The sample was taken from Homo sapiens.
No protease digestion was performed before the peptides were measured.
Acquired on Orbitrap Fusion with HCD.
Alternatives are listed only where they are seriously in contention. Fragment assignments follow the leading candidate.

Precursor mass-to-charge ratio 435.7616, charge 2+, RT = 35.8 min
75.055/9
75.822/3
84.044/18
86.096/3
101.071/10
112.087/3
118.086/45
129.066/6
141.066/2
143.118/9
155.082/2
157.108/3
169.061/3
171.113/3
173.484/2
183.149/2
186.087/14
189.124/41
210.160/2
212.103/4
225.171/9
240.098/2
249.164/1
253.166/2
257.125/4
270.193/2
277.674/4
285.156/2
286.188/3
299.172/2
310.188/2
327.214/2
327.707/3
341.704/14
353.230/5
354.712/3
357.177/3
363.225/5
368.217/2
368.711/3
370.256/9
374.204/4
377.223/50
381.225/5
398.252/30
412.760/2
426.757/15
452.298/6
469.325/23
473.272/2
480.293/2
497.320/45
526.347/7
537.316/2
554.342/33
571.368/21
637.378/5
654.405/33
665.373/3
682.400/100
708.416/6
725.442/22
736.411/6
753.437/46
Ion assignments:
- 118.086: y1
- 189.124: y2
- 374.204: y4
- 473.272: y5
- 270.193: b2
- 327.214: b3
- 398.252: b4
- 497.320: b5
- 249.164: b5++
- 554.342: b6
- 277.674: b6++
- 682.400: b7
- 341.704: b7++
- 753.437: b8
- 377.223: b8++
- 171.113: y2-H2O
- 299.172: y3-H2O
- 357.177: y4-NH3
- 253.166: b2-NH3
- 310.188: b3-NH3
- 381.225: b4-NH3
- 480.293: b5-NH3
- 537.316: b6-NH3
- 665.373: b7-NH3
- 736.411: b8-NH3
- 368.217: b8-H2O++
- 368.711: b8-NH3++
- 370.256: a4
- 469.325: a5
- 526.347: a6
- 654.405: a7
- 725.442: a8
- 426.757: parent-H2O++
- 129.066: int GA
- 186.087: int GQ
- 257.125: int GQA
- 285.156: int VGQ
- 84.044: immonium Q-NH3
- 86.096: immonium L/I
- 101.071: immonium Q
- 112.087: immonium R-NH3
Best candidate: RIGAVGQAV
Conf.: 99%
Elemental formula: C37H67N13O11
Precursor error: +0.4 ppm
Intensity explained: 85%
Observed mass: 869.509 Da
Order taken from the database: R1-I2